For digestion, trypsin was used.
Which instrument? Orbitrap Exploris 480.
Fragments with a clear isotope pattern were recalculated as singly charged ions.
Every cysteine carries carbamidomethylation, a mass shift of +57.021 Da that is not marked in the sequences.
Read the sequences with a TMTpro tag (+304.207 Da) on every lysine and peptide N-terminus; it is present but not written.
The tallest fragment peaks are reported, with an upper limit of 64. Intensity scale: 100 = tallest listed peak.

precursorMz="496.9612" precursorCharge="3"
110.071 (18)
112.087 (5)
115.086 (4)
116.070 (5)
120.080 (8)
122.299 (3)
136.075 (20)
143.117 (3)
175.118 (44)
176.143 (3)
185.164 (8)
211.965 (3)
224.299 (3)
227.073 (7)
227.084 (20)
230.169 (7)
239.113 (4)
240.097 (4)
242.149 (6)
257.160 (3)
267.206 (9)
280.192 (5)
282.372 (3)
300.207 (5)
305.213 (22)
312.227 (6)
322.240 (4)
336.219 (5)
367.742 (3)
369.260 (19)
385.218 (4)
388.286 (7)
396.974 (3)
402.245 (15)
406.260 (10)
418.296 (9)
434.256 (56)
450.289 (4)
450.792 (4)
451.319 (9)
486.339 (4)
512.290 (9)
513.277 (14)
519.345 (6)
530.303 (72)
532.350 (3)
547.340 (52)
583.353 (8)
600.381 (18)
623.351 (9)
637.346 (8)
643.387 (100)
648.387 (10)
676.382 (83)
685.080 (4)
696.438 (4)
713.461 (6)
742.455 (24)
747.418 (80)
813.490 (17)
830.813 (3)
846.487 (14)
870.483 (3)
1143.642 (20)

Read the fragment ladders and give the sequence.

Precursor m/z = 496.9612, charge = 3+, neutral mass = 1487.862 Da.

In the y series, reading runs from the C-terminus and begins at water plus a proton (19.018):
y1 175.118: +156.100 = R
y3 402.245: +227.127 = a gap (could be A + R, or L/I + N, or Q + V, in either order)
y4 530.303: +128.058 = Q
y5 643.387: +113.084 = L/I
y6 742.455: +99.068 = V
y7 813.490: +71.035 = A
Remainder from the last y ion to MH+: 675.38 = a gap, left open

Series: b; read from: N-terminus; start: a proton (1.007):
b1 434.256: +433.249 = E with the terminal +304.21
b2 547.340: +113.084 = L/I
b3 676.382: +129.042 = E
b4 747.418: +71.036 = A
b5 846.487: +99.069 = V

That gives ELEAVLQ[gap 227.127]R; these steps do not settle the rest. Leu and Ile weigh the same, so both are written L.

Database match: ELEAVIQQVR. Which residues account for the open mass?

QV accounts for the 227.127 gap (calc. 227.127).
Peptide mass: 1487.863 Da (calculated).

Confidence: very strong, 99%
Peak identities: 112.087 = immonium R-NH3 | 175.118 = y1 | 242.149 = internal IQ | 257.160 = y2-NH3 | 305.213 = whole tag | 385.218 = y3-NH3 | 402.245 = y3 | 406.260 = a1 | 434.256 = b1 | 512.290 = y4-H2O | 513.277 = y4-NH3 | 519.345 = a2 | 530.303 = y4 | 547.340 = b2 | 643.387 = y5 | 648.387 = a3 | 676.382 = b3 | 742.455 = y6 | 747.418 = b4 | 813.490 = y7 | 846.487 = b5